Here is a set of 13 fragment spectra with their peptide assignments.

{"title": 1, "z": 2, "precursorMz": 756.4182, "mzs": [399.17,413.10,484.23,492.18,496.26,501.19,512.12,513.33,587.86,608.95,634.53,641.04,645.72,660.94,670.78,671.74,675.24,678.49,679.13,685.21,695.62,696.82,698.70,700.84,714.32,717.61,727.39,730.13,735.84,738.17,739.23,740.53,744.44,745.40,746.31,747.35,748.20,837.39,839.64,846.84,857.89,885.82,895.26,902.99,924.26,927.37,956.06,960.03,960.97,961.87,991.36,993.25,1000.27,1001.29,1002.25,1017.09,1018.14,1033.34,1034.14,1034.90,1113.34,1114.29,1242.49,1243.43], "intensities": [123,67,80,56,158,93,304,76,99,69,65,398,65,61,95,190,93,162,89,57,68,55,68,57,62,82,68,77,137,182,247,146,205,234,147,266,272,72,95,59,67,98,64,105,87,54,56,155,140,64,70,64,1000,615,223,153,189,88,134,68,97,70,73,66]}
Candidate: AVVELPDLSSPSGLK
Reliability: very strong
Mods: none
Elemental formula: C67H114N16O23
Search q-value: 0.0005
Annotation: 501.19 y5, 675.24 y7, 1000.27 y10, 1113.34 y11, 1242.49 y12, 399.17 b4, 512.12 b5, 608.95 b6, 837.39 b8, 924.26 b9, 993.25 b10-H2O, 747.35 parent-H2O++, 1001.29 y10 13C, 1114.29 y11 13C, 1243.43 y12 13C

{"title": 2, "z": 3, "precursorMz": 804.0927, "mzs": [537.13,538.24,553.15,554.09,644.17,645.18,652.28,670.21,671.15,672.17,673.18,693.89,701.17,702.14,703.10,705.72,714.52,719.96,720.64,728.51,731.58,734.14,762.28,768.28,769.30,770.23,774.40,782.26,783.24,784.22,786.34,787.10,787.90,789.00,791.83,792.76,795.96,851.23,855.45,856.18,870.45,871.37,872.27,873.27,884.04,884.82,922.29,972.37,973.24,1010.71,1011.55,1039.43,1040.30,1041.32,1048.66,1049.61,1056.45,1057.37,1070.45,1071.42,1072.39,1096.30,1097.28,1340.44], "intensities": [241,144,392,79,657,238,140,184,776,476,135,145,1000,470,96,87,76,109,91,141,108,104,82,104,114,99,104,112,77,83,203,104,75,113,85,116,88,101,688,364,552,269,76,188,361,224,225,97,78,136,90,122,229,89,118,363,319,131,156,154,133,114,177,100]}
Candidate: AELPFIPGSEAAGVVTAVGPGVTDR
Reliability: strong
Mods: none
Elemental formula: C107H172N28O35
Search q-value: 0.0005
Annotation: 644.17 y6, 701.17 y7, 871.37 y9, 972.37 y10, 1071.42 y11, 870.45 y19++, 671.15 b6, 768.28 b7, 670.21 b14++, 719.96 b15++, 855.45 b18++, 884.04 b19++, 1010.71 b22++, 782.26 y8-H2O, 645.18 y6 13C, 702.14 y7 13C, 872.27 y9 13C

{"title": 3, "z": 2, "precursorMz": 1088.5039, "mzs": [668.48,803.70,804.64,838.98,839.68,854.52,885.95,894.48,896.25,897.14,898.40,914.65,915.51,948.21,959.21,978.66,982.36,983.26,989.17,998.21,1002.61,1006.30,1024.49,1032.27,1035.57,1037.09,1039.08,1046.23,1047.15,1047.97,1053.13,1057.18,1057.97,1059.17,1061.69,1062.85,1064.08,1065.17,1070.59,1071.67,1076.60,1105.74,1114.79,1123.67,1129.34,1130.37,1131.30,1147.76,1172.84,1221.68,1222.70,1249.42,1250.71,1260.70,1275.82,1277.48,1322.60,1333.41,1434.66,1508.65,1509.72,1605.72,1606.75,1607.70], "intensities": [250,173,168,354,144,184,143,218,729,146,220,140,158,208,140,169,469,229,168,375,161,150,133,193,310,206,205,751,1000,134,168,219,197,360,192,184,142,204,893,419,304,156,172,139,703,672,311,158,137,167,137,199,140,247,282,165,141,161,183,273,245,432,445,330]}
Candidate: IVGDDAPGETWHMVFSTEGK
Reliability: very strong
Mods: none
Elemental formula: C96H142N24O32S
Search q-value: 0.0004
Annotation: 898.40 y8, 1035.57 y9, 1221.68 y10, 1322.60 y11, 1605.72 y14, 838.98 y15++, 896.25 y16++, 982.36 y18++, 854.52 b9, 1434.66 y12-NH3, 1508.65 y13 or b14, 1222.70 y10 13C, 1606.75 y14 13C

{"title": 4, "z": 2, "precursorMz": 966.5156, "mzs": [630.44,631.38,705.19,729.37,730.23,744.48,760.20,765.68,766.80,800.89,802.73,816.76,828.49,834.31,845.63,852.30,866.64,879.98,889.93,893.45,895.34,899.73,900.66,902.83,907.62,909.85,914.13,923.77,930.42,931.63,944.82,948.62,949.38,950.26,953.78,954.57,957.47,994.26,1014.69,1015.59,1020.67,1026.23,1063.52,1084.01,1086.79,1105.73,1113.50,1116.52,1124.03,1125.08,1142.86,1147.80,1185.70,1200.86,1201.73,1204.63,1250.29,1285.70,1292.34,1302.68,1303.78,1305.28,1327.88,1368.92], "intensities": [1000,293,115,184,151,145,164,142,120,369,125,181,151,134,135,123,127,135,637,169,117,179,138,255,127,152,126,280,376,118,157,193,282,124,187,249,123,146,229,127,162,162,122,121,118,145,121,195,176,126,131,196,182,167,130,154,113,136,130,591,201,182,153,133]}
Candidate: IWLFSGDVDAVVPVTGTR
Reliability: very strong
Mods: none
Elemental formula: C89H138N22O26
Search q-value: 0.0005
Annotation: 630.44 y6, 729.37 y7, 828.49 y8, 899.73 y9, 1014.69 y10, 1285.70 y13, 1302.68 b12, 1185.70 b11-H2O, 957.47 parent-H2O++, 631.38 y6 13C, 1303.78 b12 13C

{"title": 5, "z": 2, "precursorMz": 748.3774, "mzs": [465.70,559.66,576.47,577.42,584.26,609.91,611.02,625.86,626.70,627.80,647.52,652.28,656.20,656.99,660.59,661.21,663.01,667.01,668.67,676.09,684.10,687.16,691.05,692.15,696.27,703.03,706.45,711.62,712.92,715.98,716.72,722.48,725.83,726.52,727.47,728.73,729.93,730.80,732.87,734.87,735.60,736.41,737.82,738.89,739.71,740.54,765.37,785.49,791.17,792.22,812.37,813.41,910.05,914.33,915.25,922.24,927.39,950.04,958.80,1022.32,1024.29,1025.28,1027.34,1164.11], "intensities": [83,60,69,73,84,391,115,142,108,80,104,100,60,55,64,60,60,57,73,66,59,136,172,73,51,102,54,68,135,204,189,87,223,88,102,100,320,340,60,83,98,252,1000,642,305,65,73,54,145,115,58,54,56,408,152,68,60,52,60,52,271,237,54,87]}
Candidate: DLDKPFLSNSTMK
Reliability: very strong
Mods: none
Elemental formula: C65H106N16O22S
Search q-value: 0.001
Annotation: 667.01 y6, 927.39 y8, 1024.29 y9, 609.91 b11++, 812.37 b7-NH3

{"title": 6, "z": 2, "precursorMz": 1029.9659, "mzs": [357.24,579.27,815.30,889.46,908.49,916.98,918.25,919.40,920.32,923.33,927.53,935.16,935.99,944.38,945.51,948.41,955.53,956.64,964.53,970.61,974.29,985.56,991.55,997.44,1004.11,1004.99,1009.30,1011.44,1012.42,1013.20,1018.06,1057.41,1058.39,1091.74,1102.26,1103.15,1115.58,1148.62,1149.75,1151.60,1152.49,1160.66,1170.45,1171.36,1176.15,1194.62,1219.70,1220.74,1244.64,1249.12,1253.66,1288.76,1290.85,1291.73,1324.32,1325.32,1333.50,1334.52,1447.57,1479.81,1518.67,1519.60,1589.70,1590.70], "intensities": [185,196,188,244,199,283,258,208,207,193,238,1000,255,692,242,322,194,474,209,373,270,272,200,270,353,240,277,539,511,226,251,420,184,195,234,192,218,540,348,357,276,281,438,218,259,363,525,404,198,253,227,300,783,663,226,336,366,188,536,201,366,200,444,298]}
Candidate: NELLAANYLLEDHGDNEE
Reliability: very strong
Mods: none
Elemental formula: C87H131N23O35
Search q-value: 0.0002
Annotation: 815.30 y7, 944.38 y8, 1057.41 y9, 1170.45 y10, 1333.50 y11, 1447.57 y12, 1518.67 y13, 1589.70 y14, 908.49 y16++, 357.24 b3, 889.46 b8, 1115.58 b10, 1244.64 b11, 956.64 b17++, 985.56 b9-NH3, 1479.81 b13-NH3, 945.51 y8 13C, 1058.39 y9 13C, 1171.36 y10 13C, 1334.52 y11 13C, 1519.60 y13 13C, 1590.70 y14 13C

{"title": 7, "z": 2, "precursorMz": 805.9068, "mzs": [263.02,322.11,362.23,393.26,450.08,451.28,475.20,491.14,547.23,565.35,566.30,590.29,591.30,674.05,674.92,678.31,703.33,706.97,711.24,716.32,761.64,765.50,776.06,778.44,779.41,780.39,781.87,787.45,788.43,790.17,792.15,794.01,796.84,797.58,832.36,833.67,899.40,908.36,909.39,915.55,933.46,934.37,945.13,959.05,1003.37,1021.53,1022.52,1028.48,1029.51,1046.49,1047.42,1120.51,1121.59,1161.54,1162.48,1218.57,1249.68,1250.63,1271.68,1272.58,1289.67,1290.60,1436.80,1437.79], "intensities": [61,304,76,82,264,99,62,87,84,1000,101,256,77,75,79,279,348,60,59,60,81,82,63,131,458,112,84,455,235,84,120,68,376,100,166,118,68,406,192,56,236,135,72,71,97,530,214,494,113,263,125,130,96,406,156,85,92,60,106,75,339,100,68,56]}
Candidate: DFVEVLETLDGAFR
Reliability: very strong
Mods: none
Elemental formula: C73H111N17O24
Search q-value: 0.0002
Annotation: 322.11 y2, 393.26 y3, 450.08 y4, 565.35 y5, 678.31 y6, 779.41 y7, 908.36 y8, 1021.53 y9, 1120.51 y10, 1249.68 y11, 674.92 y12++, 263.02 b2, 362.23 b3, 491.14 b4, 590.29 b5, 703.33 b6, 832.36 b7, 933.46 b8, 1046.49 b9, 1161.54 b10, 1218.57 b11, 1289.67 b12, 1436.80 b13, 547.23 y5-H2O, 915.55 b8-H2O, 1028.48 b9-H2O, 796.84 parent-H2O++, 451.28 y4 13C, 566.30 y5 13C, 591.30 b5 13C, 780.39 y7 13C, 909.39 y8 13C, 934.37 b8 13C, 1022.52 y9 13C, 1029.51 b9-H2O 13C, 1047.42 b9 13C, 1121.59 y10 13C, 1162.48 b10 13C, 1250.63 y11 13C, 1290.60 b12 13C, 1437.79 b13 13C

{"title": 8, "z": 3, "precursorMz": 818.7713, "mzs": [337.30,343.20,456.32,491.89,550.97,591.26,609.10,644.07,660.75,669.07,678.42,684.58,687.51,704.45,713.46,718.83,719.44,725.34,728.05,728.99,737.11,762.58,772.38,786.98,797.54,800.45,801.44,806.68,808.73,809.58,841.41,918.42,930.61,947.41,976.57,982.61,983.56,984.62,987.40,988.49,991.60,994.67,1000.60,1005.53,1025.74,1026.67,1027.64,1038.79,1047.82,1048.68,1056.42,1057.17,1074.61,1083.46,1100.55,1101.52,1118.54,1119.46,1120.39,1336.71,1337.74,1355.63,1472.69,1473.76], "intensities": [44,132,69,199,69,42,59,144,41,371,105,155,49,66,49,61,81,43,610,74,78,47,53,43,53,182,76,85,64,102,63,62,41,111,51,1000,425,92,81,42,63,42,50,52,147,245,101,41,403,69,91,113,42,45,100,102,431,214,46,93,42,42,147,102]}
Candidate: QFIADNQTSLPASVPLQSTLPAR
Reliability: strong
Mods: none
Elemental formula: C108H176N30O35
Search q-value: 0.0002
Annotation: 343.20 y3, 456.32 y4, 772.38 y7, 982.61 y9, 491.89 y9++, 1336.71 y13, 669.07 y13++, 725.34 y14++, 918.42 b8, 1005.53 b9, 1118.54 b10, 644.07 b12++, 687.51 b13++, 1472.69 b14, 1056.42 b20++, 987.40 b9-H2O, 1100.55 b10-H2O, 1101.52 b10-NH3, 1355.63 b13-H2O, 678.42 b13-H2O++, 728.05 b14-H2O++, 1047.82 b20-H2O++, 983.56 y9 13C, 1119.46 b10 13C, 1337.74 y13 13C, 1473.76 b14 13C

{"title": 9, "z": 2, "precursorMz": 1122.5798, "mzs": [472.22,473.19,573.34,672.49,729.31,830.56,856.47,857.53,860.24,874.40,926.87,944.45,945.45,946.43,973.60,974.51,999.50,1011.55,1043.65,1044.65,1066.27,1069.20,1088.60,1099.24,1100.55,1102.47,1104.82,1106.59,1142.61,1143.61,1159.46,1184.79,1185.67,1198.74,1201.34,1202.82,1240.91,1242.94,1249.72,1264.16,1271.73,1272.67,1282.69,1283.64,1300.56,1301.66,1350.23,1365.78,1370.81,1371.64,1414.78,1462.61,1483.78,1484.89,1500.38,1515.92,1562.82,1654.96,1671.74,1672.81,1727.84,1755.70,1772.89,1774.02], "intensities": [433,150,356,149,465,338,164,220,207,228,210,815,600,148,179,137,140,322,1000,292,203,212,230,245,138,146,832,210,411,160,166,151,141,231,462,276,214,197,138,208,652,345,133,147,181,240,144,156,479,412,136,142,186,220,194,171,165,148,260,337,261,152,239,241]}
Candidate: EAGFLNEIVEVVNTGVTPAER
Reliability: very strong
Mods: none
Elemental formula: C98H158N26O34
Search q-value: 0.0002
Annotation: 472.22 y4, 573.34 y5, 672.49 y6, 729.31 y7, 830.56 y8, 944.45 y9, 1043.65 y10, 1142.61 y11, 1271.73 y12, 1370.81 y13, 1483.78 y14, 874.40 b8, 973.60 b9, 1102.47 b10, 1300.56 b12, 1414.78 b13, 1515.92 b14, 1671.74 b16, 1772.89 b17, 856.47 b8-H2O, 857.53 b8-NH3, 1282.69 b12-H2O, 1283.64 b12-NH3, 1654.96 b16-NH3, 473.19 y4 13C, 945.45 y9 13C, 974.51 b9 13C, 1044.65 y10 13C, 1143.61 y11 13C, 1272.67 y12 13C, 1371.64 y13 13C, 1774.02 b17 13C

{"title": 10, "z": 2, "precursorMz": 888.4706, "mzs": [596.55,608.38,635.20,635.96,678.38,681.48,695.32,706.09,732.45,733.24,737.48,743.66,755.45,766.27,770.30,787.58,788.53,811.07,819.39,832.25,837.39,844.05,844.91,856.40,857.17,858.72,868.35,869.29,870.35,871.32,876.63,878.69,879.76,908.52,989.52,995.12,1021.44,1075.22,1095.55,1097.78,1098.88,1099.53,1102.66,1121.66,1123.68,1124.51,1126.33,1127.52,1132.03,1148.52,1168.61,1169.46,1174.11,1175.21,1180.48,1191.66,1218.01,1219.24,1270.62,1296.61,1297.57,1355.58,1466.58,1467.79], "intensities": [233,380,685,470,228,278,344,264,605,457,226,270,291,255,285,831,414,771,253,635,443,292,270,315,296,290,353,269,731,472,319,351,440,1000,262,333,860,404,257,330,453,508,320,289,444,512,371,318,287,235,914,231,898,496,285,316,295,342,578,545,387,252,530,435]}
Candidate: LPVGLQFIAAAFDEER
Reliability: very strong
Mods: none
Elemental formula: C82H126N20O24
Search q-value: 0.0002
Annotation: 695.32 y5, 766.27 y6, 837.39 y7, 908.52 y8, 1021.44 y9, 1168.61 y10, 1296.61 y11, 1466.58 y13, 832.25 y15++, 608.38 b6, 755.45 b7, 868.35 b8, 678.38 y5-NH3, 819.39 y7-H2O, 737.48 b7-H2O, 879.76 parent-H2O++, 1169.46 y10 13C, 1297.57 y11 13C

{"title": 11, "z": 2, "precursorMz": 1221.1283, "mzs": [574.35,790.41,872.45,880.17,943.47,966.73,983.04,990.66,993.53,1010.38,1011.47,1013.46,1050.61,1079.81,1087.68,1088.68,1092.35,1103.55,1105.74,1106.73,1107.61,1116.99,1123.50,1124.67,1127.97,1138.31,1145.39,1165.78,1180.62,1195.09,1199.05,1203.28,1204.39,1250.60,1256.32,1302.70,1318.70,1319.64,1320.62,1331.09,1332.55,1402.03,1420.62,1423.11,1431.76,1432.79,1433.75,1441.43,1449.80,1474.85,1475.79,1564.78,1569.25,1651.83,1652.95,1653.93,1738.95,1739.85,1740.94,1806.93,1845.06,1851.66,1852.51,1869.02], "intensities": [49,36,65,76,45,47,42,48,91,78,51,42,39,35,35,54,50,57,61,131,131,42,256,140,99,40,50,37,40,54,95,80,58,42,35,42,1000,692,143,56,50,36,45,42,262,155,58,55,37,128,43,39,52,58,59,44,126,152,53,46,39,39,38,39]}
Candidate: LAYNQLSGYIPDSFANLAQLSR
Reliability: strong
Mods: none
Elemental formula: C110H169N29O34
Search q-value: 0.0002
Annotation: 574.35 y5, 872.45 y8, 1106.73 y10, 1318.70 y12, 1431.76 y13, 1651.83 y15, 1738.95 y16, 990.66 y18++, 790.41 b7, 1010.38 b9, 1123.50 b10, 1088.68 y10-H2O, 993.53 b9-NH3, 1105.74 b10-H2O, 1011.47 b9 13C, 1124.67 b10 13C, 1319.64 y12 13C, 1432.79 y13 13C, 1652.95 y15 13C, 1739.85 y16 13C

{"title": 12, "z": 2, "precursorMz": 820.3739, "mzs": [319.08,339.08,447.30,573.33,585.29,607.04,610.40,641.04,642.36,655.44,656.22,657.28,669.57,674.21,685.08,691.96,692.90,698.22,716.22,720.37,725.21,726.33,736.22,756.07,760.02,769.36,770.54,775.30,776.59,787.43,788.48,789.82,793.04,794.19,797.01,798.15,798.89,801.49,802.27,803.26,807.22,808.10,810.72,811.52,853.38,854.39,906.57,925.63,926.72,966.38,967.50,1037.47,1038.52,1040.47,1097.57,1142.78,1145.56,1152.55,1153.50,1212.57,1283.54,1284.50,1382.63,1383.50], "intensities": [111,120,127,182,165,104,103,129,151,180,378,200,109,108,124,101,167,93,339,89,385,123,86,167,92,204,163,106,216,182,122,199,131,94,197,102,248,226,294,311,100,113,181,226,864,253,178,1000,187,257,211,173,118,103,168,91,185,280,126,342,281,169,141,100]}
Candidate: EQVMDAIQDYQSGR
Reliability: very strong
Mods: none
Elemental formula: C67H106N20O26S
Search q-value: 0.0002
Annotation: 319.08 y3, 447.30 y4, 610.40 y5, 725.21 y6, 853.38 y7, 966.38 y8, 1037.47 y9, 1152.55 y10, 1283.54 y11, 642.36 y11++, 1382.63 y12, 691.96 y12++, 756.07 y13++, 674.21 b6, 787.43 b7, 339.08 b3-H2O, 585.29 b5-H2O, 656.22 b6-H2O, 769.36 b7-H2O, 811.52 parent-H2O++, 726.33 y6 13C, 854.39 y7 13C, 1038.52 y9 13C, 1153.50 y10 13C, 1284.50 y11 13C, 1383.50 y12 13C

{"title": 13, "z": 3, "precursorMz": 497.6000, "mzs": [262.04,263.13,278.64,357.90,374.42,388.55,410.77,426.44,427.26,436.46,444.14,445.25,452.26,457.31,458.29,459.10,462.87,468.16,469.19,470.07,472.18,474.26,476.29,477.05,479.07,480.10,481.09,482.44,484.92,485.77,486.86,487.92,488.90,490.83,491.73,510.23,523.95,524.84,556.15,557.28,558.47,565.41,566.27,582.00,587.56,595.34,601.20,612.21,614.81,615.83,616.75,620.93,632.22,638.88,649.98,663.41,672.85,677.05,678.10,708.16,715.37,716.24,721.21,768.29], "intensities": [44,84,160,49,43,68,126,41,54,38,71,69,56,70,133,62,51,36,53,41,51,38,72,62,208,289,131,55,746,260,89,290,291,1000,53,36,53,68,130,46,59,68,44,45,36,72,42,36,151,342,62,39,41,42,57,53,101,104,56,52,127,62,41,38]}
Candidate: FNVNSDVNEVLIK
Reliability: strong
Mods: none
Elemental formula: C66H107N17O22
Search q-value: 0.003
Annotation: 715.37 y6, 615.83 y11++, 262.04 b2, 458.29 b4-NH3, 672.85 b12++ or y12++, 716.24 y6 13C

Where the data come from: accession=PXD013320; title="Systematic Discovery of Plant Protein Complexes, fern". Sample source (organism): Ceratopteris richardii. Peptides were generated by digestion with trypsin. Mass spectrometer: Orbitrap Fusion. Fragment tolerance: 0.5 m/z.